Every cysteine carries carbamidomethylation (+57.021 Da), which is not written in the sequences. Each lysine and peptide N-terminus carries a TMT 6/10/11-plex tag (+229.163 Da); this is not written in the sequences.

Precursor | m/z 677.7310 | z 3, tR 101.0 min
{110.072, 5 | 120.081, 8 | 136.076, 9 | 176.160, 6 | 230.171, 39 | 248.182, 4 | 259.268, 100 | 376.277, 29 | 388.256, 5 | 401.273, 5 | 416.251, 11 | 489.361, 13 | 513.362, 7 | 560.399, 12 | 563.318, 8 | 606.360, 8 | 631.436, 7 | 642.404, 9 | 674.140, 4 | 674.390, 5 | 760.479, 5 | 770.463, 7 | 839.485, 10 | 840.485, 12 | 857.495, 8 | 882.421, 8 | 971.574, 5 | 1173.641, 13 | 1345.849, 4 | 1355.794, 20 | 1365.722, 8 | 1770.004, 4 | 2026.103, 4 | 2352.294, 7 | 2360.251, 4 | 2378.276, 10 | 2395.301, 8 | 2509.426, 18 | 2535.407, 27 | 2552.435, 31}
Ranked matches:
1. IGIEQSLSDVEAALK	99%
Theoretical neutral mass: 2030.1665 Da
Matched intensity: 29%
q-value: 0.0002
From protein: UPF0180 protein YkuS (ykuS, O34783)
Organism: Bacillus subtilis
Peak annotations:
| m/z | ion |
|---|---|
| 230.171 | cleaved tag |
| 376.277 | y1 |
| 489.361 | y2 |
| 513.362 | b3 |
| 560.399 | y3 |
| 631.436 | y4 |
| 642.404 | b4 |
| 760.479 | y5 |
| 770.463 | b5 |
| 839.485 | b6-18 |
| 857.495 | b6 |

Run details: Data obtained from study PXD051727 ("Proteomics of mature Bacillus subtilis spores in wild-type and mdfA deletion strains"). Species: Bacillus subtilis PY79. Conditions of this sample: strain: PY79; material: mature spores; extract: high pH reversed-phase peptide fraction; fraction: 4. Protease: trypsin. Spectra were acquired on Orbitrap Fusion.